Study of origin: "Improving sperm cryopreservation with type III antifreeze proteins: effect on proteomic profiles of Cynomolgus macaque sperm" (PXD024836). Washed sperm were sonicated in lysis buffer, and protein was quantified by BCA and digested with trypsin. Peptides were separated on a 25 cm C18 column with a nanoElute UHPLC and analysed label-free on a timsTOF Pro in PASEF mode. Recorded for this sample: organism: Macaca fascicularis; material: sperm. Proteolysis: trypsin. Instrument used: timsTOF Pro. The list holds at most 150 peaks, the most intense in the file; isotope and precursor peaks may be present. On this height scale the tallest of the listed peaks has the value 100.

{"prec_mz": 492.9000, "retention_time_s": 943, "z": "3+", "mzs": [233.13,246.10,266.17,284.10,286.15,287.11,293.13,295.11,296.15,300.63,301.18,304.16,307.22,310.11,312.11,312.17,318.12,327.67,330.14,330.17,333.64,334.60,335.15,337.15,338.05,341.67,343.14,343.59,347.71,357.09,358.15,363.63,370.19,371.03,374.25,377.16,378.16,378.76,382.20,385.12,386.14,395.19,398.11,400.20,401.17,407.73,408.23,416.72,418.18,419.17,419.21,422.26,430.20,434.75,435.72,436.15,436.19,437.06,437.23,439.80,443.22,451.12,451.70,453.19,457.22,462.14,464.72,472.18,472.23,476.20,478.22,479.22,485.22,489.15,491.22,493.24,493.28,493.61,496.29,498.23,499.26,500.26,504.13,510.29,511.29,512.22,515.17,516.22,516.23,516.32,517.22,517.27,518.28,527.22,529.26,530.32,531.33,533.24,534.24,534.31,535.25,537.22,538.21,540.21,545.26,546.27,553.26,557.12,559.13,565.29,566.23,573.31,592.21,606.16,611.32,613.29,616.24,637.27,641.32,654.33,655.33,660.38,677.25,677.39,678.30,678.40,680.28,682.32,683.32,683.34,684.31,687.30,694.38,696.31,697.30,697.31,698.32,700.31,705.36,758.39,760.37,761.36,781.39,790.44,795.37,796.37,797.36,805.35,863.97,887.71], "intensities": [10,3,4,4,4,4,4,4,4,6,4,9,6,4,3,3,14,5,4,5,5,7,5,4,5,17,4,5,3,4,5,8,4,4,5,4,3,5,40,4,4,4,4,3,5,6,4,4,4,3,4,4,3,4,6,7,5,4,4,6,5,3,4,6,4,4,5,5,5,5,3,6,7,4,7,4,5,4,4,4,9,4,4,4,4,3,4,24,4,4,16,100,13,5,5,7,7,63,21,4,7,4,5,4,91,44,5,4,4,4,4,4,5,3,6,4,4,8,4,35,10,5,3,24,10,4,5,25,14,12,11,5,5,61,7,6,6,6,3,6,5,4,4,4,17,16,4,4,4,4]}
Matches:
#1 QT[Dehydrated]LGYHVYPTC[Carbamidomethyl]R (more likely than not, 80%)
#2 anything else (less likely, 20%)
Measured neutral mass: 1475.678 Da
Peak identities: 517.27 -> a5, 545.26 -> b5, 533.24 -> y4, 696.31 -> y5, 546.27 -> b5 M+1, 382.20 -> b4, 654.33 -> a6, 682.32 -> b6, 516.22 -> y4-NH3, 534.24 -> y4 M+1, 341.67 -> b6²⁺, 795.37 -> y6, 517.22 -> y4-NH3 M+1, 796.37 -> y6 M+1, 318.12 -> y2-NH3, 683.32 -> b6 M+1, 518.28 -> a5 M+1, 655.33 -> a6 M+1, 678.30 -> y5-H2O, 535.25 -> y4 M+2, 697.31 -> y5 M+1, 436.19 -> y3, 335.15 -> y2, 781.39 -> b7, 418.18 -> y3-H2O, 457.22 -> GYHV internal, 419.17 -> y3-NH3